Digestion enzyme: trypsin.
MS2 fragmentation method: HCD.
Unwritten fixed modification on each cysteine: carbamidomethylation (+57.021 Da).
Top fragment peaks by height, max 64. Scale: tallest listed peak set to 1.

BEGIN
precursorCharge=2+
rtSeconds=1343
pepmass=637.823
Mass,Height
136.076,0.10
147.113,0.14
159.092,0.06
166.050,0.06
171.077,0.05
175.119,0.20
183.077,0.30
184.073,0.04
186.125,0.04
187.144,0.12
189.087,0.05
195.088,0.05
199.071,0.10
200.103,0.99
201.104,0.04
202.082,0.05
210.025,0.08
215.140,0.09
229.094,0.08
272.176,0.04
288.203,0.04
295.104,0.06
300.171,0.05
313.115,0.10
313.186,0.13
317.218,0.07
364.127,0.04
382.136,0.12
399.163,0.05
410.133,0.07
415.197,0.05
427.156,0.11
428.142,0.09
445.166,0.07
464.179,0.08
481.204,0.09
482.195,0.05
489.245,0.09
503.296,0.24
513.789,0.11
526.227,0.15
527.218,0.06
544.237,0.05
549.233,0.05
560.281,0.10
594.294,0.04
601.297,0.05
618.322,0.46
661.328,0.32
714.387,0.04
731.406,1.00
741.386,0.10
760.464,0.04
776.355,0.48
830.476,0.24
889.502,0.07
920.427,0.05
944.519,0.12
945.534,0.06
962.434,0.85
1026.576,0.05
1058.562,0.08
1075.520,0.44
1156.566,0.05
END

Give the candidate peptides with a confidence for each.
ESNNVIDNTIR
ID confidence: 0.99

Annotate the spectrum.
731.406 (y6) | 618.322 (y5) | 503.296 (y4) | 830.476 (y7) | 175.119 (y1) | 526.227 (b5-H2O) | 944.519 (y8) | 427.156 (b4-H2O) | 199.071 (b2-H2O) | 313.115 (b3-H2O) | 428.142 (b4-NH3) | 1058.562 (y9) | 445.166 (b4) | 189.087 (a2) | 415.197 (internal SNNV) | 544.237 (b5) | 601.297 (y5-NH3) | 288.203 (y2) | 714.387 (y6-NH3)